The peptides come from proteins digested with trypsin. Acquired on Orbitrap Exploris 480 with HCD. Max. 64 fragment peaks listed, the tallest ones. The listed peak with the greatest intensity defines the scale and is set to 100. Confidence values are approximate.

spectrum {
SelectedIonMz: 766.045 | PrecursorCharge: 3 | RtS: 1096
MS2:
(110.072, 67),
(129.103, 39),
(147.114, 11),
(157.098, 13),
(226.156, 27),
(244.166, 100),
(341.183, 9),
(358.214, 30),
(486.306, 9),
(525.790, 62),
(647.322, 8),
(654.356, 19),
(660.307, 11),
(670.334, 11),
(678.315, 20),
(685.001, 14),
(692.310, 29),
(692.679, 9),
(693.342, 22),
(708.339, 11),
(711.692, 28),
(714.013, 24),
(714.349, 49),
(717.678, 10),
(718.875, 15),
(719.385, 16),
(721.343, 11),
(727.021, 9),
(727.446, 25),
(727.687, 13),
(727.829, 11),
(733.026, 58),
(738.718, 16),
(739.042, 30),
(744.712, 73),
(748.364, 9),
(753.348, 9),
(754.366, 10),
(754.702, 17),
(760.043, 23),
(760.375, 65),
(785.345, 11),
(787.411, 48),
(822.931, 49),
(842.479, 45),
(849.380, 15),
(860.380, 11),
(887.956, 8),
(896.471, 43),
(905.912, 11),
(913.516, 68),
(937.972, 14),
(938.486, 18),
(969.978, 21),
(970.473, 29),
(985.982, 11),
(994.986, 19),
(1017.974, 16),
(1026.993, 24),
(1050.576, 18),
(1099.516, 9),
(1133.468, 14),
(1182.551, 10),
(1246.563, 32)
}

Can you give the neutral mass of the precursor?
Mass (neutral) 2295.113 Da, computed as (m/z − 1.00728) × 3.

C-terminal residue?
Lysine, written K.

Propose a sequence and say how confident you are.
VGSNM(+15.99)FAHESGIHADGALKNPK
Chance of being right: 99%
Runners-up: none in contention

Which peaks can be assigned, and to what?
244.17,y_2
744.71,precursor-CH4SO 3+
913.52,y_9
110.07,immonium H
760.38,precursor-NH3 3+
525.79,y_10 2+
733.03,y_21 3+
822.93,y_16 2+
714.35,y_20 3+ isotope
787.41,y_15 2+
842.48,y_8
896.47,y_17 2+
129.10,a_2
1246.56,b_12
358.21,y_3
970.47,b_19 2+ isotope
692.31,b_13 2+
226.16,y_2-H2O
727.45,y_7
714.01,y_20 3+
1026.99,b_20 2+
760.04,precursor-H2O 3+
969.98,b_19 2+
654.36,y_13 2+
1050.58,y_10
1017.97,b_20-H2O 2+
718.88,y_14 2+
849.38,b_17 2+
685.00,y_19 3+
1133.47,b_11
157.10,b_2
727.83,b_14 2+
147.11,y_1
785.35,b_15 2+
860.38,b_8
905.91,b_18 2+
341.18,y_3-NH3
486.31,y_4
887.96,y_17-NH3 2+